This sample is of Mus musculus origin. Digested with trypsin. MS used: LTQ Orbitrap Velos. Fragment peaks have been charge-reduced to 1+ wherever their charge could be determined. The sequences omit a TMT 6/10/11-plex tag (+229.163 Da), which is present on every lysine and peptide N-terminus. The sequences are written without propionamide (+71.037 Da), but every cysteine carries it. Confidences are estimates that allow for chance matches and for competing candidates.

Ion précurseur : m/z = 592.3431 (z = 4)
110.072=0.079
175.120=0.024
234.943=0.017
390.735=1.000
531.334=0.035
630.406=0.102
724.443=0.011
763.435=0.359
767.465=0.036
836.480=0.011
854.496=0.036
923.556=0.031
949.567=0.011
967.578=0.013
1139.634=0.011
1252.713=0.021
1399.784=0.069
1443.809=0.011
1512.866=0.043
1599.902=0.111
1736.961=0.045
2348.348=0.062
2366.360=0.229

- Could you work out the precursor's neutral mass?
  Neutral mass: 2365.343 Da; formula: (m/z − 1.00728) × 4.

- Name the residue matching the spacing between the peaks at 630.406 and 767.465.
  The interval measures 137.059 and matches histidine (H), residue mass 137.059.

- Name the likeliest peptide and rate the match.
  STLVHSLFLTDLYKDR
How sure: confident, 99%

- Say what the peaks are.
  immonium H (110.07), y1 (175.12), b3 (531.33), b4 (630.41), b5 (767.47), b6-18 (836.48), b6 (854.50), y5 (923.56), b7-18 (949.57), b7 (967.58), y7 (1139.63), y8 (1252.71), y9 (1399.78), b11 (1443.81), y10 (1512.87), y11 (1599.90), y12 (1736.96), p (2366.36)

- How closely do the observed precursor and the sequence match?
  m/z (calc) = 592.3426; error = +0.9 ppm.

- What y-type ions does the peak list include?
  y1, y5, y7, y8, y9, y10, y11 and y12.